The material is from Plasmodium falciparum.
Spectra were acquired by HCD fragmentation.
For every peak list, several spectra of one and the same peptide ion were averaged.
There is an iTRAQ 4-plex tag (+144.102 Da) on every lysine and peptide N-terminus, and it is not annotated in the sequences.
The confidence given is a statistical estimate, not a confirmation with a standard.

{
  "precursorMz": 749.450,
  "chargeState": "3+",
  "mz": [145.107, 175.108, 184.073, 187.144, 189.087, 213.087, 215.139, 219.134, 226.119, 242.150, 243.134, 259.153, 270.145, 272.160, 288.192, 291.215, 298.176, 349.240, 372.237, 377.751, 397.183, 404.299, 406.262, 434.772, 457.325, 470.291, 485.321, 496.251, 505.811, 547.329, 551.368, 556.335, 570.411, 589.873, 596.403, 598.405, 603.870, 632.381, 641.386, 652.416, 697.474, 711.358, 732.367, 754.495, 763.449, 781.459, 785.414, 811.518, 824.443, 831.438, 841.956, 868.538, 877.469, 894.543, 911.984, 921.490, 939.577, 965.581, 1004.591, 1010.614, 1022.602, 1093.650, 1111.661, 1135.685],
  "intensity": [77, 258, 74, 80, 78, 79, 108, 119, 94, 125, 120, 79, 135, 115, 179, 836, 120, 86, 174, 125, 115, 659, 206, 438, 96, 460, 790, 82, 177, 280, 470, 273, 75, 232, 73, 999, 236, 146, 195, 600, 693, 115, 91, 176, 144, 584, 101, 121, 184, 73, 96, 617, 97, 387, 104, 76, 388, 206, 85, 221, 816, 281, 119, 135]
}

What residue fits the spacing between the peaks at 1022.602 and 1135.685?
Gap 113.083: leucine or isoleucine (L/I), residue mass 113.084.

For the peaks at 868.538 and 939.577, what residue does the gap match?
A gap of 71.039 fits alanine (A), residue mass 71.037.

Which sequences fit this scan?
NILIVGGGAATLGALETFLK - almost certain, 99%

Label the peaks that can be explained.
b4+ (598.405), y1+ (291.215), y8+ (1022.602), b3+ (485.321), b5+ (697.474), y2+ (404.299), b8+ (868.538), y4+ (652.416), y5+ (781.459), y3+ (551.368), b9+ (939.577), y6+ (894.543), b11-H2O+ (1093.650), b10+ (1010.614), y7+ (965.581), b6+ (754.495), b2+ (372.237), y5-H2O+ (763.449), y9+ (1135.685), int. LGA (242.150), b7+ (811.518), int. LE (243.134), b11+ (1111.661), int. TLG (272.160), int. TL (215.139), a3+ (457.325), y8-H2O+ (1004.591), int. TL-CO (187.144), b1+ (259.153), cleaved tag (145.107), a4+ (570.411)